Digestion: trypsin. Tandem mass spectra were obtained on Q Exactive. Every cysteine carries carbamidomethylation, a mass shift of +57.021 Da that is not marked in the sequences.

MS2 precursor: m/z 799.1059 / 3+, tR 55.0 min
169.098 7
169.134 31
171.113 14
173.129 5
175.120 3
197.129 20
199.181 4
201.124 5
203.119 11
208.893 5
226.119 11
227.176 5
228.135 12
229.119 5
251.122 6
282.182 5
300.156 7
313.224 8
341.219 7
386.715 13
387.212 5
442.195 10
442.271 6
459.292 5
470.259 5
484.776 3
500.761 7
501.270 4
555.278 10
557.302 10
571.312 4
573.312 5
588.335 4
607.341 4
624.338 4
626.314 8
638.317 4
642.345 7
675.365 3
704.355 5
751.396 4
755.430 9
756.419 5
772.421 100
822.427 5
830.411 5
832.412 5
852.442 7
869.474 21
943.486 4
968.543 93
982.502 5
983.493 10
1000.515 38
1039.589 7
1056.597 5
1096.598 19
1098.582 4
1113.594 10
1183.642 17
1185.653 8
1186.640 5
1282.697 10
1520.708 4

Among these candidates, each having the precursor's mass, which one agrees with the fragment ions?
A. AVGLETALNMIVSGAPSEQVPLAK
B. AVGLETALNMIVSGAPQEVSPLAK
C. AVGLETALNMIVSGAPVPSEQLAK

C, AVGLETALNMIVSGAPVPSEQLAK. Matching b and y ions: 16 for A, 16 for B and 21 for C.

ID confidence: 0.99
Peak assignments: {"169.098": "int(AP)", "169.134": "int(PV-CO)", "171.113": "b2", "197.129": "int(PV)", "201.124": "y2-NH3", "226.119": "int(GAP)", "228.135": "b3", "300.156": "int(GLE)", "313.224": "y3-H2O", "341.219": "b4", "386.715": "y7^2", "442.195": "int(PSEQ)", "442.271": "y4-NH3", "459.292": "y4", "470.259": "b5", "484.776": "y9^2", "555.278": "int(PSEQL)", "571.312": "b6", "588.335": "y5", "624.338": "b7-H2O", "626.314": "int(PSEQLA)", "638.317": "int(PVPSEQ)", "642.345": "b7", "675.365": "y6", "755.430": "b8", "772.421": "y7", "852.442": "b9-NH3", "869.474": "b9", "968.543": "y9", "982.502": "b10-H2O", "983.493": "b10-NH3", "1000.515": "b10", "1039.589": "y10", "1096.598": "y11", "1113.594": "b11", "1183.642": "y12", "1282.697": "y13"}